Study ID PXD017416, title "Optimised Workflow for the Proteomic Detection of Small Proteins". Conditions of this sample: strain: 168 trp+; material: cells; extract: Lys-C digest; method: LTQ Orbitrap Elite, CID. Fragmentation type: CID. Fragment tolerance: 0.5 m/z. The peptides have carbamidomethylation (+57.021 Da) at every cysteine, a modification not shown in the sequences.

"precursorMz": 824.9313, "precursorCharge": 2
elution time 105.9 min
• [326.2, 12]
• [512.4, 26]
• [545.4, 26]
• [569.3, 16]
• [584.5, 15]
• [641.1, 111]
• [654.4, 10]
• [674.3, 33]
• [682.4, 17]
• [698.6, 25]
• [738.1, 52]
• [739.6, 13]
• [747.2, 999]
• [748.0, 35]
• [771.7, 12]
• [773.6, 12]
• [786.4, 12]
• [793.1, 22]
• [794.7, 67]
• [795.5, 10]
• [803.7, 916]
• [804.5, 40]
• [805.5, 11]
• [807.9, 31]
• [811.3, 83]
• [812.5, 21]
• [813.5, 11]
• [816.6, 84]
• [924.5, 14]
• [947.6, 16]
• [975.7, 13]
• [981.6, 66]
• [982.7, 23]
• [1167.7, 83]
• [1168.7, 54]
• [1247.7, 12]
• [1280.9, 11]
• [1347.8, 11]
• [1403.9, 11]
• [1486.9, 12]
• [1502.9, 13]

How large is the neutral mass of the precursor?
With 1.00728 as the proton mass, (m/z − 1.00728) × 2 = 1647.848 Da.

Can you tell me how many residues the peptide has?
It contains 15 residues.

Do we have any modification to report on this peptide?
Yes, as follows: carbamylation on the N-terminus.

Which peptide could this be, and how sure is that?
[Carbamyl]-LPDIGEGIHEGEIVK
Confidence: 85%
Alternative assignments: another sequence or form, probability 15%

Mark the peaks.
y5 at 545.4, y12^2 at 641.1, y6 at 674.3, y13^2 at 698.6, y14-H2O^2 at 738.1, y14^2 at 747.2, y7 at 811.3, y7 M+1 at 812.5, y9 at 981.6, y9 M+1 at 982.7, y11 at 1167.7, y11 M+1 at 1168.7